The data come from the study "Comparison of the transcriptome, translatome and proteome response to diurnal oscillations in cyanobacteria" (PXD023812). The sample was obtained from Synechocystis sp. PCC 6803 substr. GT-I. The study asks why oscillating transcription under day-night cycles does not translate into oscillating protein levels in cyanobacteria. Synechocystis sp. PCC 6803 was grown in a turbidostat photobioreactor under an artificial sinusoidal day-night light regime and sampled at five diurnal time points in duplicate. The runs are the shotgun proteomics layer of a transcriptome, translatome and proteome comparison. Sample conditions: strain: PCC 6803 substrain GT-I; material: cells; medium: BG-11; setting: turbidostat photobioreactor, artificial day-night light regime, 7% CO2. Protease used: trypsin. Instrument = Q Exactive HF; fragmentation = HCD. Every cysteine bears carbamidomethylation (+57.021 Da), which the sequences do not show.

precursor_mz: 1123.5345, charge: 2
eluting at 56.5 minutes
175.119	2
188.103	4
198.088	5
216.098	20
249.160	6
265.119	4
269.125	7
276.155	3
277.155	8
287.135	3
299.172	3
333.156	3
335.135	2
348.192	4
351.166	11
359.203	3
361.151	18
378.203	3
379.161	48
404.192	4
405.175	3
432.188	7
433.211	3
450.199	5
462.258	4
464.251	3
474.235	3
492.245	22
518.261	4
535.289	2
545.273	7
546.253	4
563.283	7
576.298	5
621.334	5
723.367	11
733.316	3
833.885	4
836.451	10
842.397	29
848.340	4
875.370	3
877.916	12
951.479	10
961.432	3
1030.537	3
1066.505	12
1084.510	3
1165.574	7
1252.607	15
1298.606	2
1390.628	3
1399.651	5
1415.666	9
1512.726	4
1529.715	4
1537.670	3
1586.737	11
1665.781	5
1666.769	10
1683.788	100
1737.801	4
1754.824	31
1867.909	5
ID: NTYIAPGNYSVDDIFNSVEK - very high
Formula: C100H148N24O35 | Monoisotopic mass: 2245.0539 Da | Matched intensity: 87% | Cleavages seen: 16 of 19 | Protein match: Metalloprotease slr1322 (slr1322, P74002) | Stretches of unproven order: N1-T2, S17-V18, E19-K20
Assignments:
* 276.155 = y2 +EK
* 462.258 = y4 +SV
* 576.298 = y5 +N
* 723.367 = y6 +F
* 836.451 = y7 +I
* 951.479 = y8 +D
* 1066.505 = y9 +D
* 1165.574 = y10 +V
* 1252.607 = y11 +S
* 1415.666 = y12 +Y
* 1529.715 = y13 +N
* 1586.737 = y14 +G
* 1683.788 = y15 +P
* 842.397 = y15^2
* 1754.824 = y16 +A
* 877.916 = y16^2
* 1867.909 = y17 +I
* 216.098 = b2 +NT
* 379.161 = b3 +Y
* 492.245 = b4 +I
* 563.283 = b5 +A
* 1665.781 = y15-H2O
* 1666.769 = y15-NH3
* 833.885 = y15-NH3^2
* 1737.801 = y16-NH3
* 198.088 = b2-H2O
* 361.151 = b3-H2O
* 474.235 = b4-H2O
* 545.273 = b5-H2O
* 546.253 = b5-NH3
* 188.103 = a2
* 351.166 = a3
* 464.251 = a4
* 535.289 = a5
* 249.160 = YI-CO internal
* 265.119 = TY internal
* 269.125 = PGN internal
* 277.155 = YI internal
* 335.135 = GNY internal
* 348.192 = YIA internal
* 378.203 = TYI internal
* 432.188 = PGNY internal